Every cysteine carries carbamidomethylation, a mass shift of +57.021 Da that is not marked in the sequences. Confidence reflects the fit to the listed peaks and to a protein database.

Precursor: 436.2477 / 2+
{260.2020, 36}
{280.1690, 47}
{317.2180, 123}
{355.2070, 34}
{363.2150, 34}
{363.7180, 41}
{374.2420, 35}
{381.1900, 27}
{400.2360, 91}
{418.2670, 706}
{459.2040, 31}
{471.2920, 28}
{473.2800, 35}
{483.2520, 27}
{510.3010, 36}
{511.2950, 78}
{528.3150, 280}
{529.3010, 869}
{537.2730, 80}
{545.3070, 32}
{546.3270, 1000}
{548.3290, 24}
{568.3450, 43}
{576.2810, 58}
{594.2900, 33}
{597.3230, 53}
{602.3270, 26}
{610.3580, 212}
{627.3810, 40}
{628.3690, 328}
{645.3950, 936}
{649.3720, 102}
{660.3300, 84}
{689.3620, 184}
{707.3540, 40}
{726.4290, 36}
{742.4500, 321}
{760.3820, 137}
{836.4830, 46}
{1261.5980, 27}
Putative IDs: {"EPVQTGLK": 0.99}
Modified residues: none; Formula: C38H66N10O13; Calculated monoisotopic mass: 870.4811 Da; Error: -0.3 ppm; Bonds covered: 5 of 7; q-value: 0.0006; Protein: ATP synthase subunit alpha (atp1, A0A222AK68); Protein positions: 142-149; Observed mass: 870.481 Da
Explained peaks:
* 546.33 = y(5)
* 645.40 = y(6)
* 529.30 = y(5)-NH3
* 418.27 = y(4)
* 628.37 = y(6)-NH3
* 742.45 = y(7)
* 528.32 = y(5)-H2O
* 317.22 = y(3)
* 537.27 = b(5)-H2O
* 627.38 = y(6)-H2O
* 363.22 = y(7)-NH3 2+
* 594.29 = b(6)-H2O

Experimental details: The specimen is from Phytophthora nicotianae. Sample conditions: material: zoospore flagella membrane fraction; time: zoospore stage; medium: V8 liquid medium, then 2% water agar for 7 days, zoospores released in water; extract: membrane-enriched (Mem-PER), SDS-PAGE gel band in-gel tryptic digest. Digestion protease: trypsin. The instrument was timsTOF Pro.